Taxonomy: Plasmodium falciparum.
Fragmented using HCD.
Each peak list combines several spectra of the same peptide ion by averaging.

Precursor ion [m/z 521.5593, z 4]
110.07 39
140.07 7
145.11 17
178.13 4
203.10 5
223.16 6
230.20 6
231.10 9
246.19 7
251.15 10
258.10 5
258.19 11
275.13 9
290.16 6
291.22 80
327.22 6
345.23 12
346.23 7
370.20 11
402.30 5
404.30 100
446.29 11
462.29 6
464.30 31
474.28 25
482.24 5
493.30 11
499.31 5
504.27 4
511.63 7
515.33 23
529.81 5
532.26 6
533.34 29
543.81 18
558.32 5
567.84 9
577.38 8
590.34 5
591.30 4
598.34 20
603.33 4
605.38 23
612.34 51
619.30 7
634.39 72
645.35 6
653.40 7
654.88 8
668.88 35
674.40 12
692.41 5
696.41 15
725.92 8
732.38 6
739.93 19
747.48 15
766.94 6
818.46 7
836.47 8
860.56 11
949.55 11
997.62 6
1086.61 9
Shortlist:
1) [iTRAQ4plex]-LSFLSSGLHHLITELK[iTRAQ4plex], probability 99%
Elemental formula: C91[13C]6H159N23[15N]2O25 | Monoisotopic mass: 2082.2081 Da | Organism: Plasmodium falciparum | Residues whose order the peaks leave open: F3-L4, S6-G7
What each peak is:
| m/z | ion |
|---|---|
| 110.07 | immonium H |
| 145.11 | tag ion |
| 203.10 | internal TE-CO |
| 223.16 | internal LH-CO |
| 230.20 | a1+ |
| 231.10 | internal TE |
| 251.15 | internal LH |
| 258.19 | b1+ |
| 275.13 | internal HH |
| 291.22 | y1+ |
| 327.22 | b2-H2O+ |
| 345.23 | b2+ |
| 404.30 | y2+ |
| 464.30 | a3+ |
| 474.28 | b3-H2O+ |
| 499.31 | y7++ |
| 515.33 | y3-H2O+ |
| 533.34 | y3+ |
| 543.81 | b9++ |
| 567.84 | y8++ |
| 577.38 | a4+ |
| 598.34 | b15+++ |
| 603.33 | b10-H2O++ |
| 605.38 | b4+ |
| 612.34 | b10++ |
| 634.39 | y4+ |
| 668.88 | b11++ |
| 674.40 | b5-H2O+ |
| 692.41 | b5+ |
| 696.41 | y11++ |
| 739.93 | y12++ |
| 747.48 | y5+ |
| 766.94 | b13-H2O++ |
| 818.46 | b7-H2O+ |
| 836.47 | b7+ |
| 860.56 | y6+ |
| 949.55 | b8+ |
| 997.62 | y7+ |
| 1086.61 | b9+ |